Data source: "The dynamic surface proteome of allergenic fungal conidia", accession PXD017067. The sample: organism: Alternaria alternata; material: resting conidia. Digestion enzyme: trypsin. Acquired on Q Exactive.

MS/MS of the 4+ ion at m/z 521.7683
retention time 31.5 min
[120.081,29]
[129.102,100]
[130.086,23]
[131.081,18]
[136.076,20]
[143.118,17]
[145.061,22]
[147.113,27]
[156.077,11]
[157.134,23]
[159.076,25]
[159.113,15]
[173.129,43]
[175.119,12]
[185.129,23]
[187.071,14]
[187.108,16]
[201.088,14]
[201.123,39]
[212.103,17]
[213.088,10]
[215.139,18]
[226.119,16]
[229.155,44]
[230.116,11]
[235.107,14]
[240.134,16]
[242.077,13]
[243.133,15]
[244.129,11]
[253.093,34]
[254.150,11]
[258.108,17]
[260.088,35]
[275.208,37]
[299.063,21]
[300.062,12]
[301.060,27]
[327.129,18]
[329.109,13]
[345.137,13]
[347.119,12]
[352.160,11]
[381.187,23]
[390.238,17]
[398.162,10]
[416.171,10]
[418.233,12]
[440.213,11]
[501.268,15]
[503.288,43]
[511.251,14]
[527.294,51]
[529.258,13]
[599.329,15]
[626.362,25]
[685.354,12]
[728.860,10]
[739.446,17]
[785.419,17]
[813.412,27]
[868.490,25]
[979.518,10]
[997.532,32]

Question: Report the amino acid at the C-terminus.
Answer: Lysine, K.

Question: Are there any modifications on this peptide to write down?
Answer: No.

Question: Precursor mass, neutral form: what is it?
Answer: 2083.044 Da, obtained as 4 × (m/z − 1.00728).

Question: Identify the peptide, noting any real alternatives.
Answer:
* IASAEGVSGDSLEELVHDKK (99%)

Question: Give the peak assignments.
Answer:
m/z 129.102: y(1)-H2O
m/z 527.294: y(4)
m/z 275.208: y(2)
m/z 260.088: int(SGD)
m/z 997.532: y(8)
m/z 147.113: y(1)
m/z 626.362: y(5)
m/z 868.490: y(7)
m/z 381.187: int(HDK)
m/z 157.134: a(2)
m/z 130.086: y(1)-NH3
m/z 185.129: b(2)
m/z 390.238: y(3)
m/z 739.446: y(6)
m/z 258.108: int(AEG)
m/z 212.103: int(ASA-H2O)
m/z 187.108: y(3)-NH3++
m/z 226.119: int(GVS-H2O)
m/z 501.268: a(6)
m/z 599.329: y(10)++
m/z 511.251: b(6)-H2O
m/z 529.258: b(6)
m/z 242.077: int(SGD-H2O)
m/z 347.119: int(SGDS)
m/z 685.354: y(12)++
m/z 230.116: int(ASA)
m/z 244.129: int(GVS)
m/z 352.160: int(VHD)
m/z 254.150: b(3)-H2O
m/z 979.518: y(8)-H2O

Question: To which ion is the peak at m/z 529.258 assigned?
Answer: It is b(6) at m/z 529.258: the first 6 residues (IASAEG), charge 1+.

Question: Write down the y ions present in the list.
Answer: y1, y2, y3, y4, y5, y6, y7, y8, y10 and y12.

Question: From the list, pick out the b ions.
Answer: b2 and b6.